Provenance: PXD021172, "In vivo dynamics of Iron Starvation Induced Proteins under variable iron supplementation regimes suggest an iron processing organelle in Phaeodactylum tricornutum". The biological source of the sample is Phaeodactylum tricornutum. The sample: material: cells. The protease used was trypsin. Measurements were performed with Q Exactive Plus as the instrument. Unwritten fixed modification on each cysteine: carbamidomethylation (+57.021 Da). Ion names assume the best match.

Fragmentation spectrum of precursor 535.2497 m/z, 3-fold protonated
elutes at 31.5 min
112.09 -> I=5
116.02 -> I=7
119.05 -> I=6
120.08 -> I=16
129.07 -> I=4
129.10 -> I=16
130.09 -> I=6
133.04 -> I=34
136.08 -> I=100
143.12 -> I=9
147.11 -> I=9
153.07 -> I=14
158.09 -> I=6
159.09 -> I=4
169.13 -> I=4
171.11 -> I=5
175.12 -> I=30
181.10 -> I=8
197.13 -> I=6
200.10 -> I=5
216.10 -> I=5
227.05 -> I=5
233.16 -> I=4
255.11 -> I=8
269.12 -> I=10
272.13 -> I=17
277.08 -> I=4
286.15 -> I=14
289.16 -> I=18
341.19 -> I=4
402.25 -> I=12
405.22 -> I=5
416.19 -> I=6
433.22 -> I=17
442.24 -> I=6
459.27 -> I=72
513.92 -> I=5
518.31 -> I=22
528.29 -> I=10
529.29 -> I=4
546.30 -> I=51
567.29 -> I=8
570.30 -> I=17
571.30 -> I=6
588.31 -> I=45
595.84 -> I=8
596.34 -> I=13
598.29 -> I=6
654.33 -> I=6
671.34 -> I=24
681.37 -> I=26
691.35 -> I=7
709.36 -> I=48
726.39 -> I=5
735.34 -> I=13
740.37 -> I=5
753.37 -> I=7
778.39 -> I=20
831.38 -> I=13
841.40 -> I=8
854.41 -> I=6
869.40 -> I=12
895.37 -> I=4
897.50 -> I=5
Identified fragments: y1 +R = 175.12 | y2 +N = 289.16 | y3 +I = 402.25 | y4 +G = 459.27 | y5 +E = 588.31 | y6 +M[Oxidation] = 735.34 | y7 +C = 895.37 | b2 +ER = 286.15 | b3 +F = 433.22 | b4 +L = 546.30 | b5 +Y = 709.36 | b6 +C = 869.40 | y1-17 = 158.09 | y2-17 = 272.13 | y4-17 = 442.24 | y5-18 = 570.30 | y6-64 = 671.34 | y7-64 = 831.38 | b2-17 = 269.12 | b3-17 = 416.19 | b4-18 = 528.29 | b5-18 = 691.35 | a3 = 405.22 | a4 = 518.31 | a5 = 681.37 | a6 = 841.40 | p-64^3 = 513.92 | internal GI-28 = 143.12 | internal GI = 171.11 | internal M[Oxidation]E = 277.08 | immonium R-17 = 112.09 | immonium F = 120.08 | immonium C(cam) = 133.04 | immonium Y = 136.08
First choice: ERFLYCM[Oxidation]EGINR (confidence 0.99)
Cleavages seen: 10 of 11; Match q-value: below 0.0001; From protein: Ribulose bisphosphate carboxylase large chain (rbcL, Q9TK52); Residues: 220-231; Neutral mass: 1602.727 Da; Order not fixed by the main ion series: E1-R2